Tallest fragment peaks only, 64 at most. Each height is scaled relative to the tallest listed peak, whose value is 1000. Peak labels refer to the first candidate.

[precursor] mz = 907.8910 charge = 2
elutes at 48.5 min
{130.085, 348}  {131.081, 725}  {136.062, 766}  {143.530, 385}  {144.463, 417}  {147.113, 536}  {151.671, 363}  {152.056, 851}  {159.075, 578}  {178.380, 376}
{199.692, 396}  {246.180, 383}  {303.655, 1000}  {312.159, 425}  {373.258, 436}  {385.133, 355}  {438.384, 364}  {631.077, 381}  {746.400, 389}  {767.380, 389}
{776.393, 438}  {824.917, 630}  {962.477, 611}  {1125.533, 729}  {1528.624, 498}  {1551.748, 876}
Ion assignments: {"y1-NH3": 130.085, "a2": 131.081, "y1": 147.113, "b2": 159.075, "y2": 246.180, "y6": 746.400, "y8": 962.477, "y9": 1125.533, "y12": 1528.624}
Suggested sequence: SAQC[Carbamidomethyl]NEYSEEEELVK [firm]
Modifications: carbamidomethylation on C4 | Chemical formula: C74H115N19O32S | Intensity explained: 35% | Backbone bonds with an ion: 7 of 14 | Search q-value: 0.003 | Source protein: ATP-dependent RNA helicase DHX30 (DHX30, Q7L2E3) | Location: 1002-1016 | Observed mass: 1813.767 Da | Peptide ends: one end was not made by the enzyme | Residues whose order the peaks leave open: S1-A2, C4-E6, S8-E9, E10-L13

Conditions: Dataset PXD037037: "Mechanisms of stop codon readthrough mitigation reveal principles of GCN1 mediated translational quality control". The study's record names Caenorhabditis elegans and Homo sapiens. Proteins were subjected to digestion with trypsin. Peptides were fragmented with HCD and the spectra were recorded on Q Exactive HF.